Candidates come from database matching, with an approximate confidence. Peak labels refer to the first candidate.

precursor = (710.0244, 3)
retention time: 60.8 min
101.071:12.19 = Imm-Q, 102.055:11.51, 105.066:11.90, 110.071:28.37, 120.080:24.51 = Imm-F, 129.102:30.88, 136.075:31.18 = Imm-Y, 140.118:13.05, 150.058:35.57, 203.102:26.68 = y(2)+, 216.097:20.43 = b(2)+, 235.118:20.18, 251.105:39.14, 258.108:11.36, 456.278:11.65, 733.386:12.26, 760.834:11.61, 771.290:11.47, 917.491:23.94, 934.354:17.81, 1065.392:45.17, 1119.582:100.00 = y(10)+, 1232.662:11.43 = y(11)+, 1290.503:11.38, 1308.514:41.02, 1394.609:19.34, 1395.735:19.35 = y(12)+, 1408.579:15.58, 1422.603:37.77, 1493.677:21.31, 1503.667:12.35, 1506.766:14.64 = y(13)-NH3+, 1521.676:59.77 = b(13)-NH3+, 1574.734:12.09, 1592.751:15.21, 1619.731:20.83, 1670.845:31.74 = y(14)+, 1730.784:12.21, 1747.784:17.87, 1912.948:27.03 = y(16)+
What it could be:
#1 SQNQFQYLPDGFLKKMPS | strong, 90%
Modifications: none
Intensity explained: 40%

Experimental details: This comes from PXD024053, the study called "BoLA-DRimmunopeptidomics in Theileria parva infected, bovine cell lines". Species: Bos taurus. The peptides under study were measured in the absence of a protease digestion step.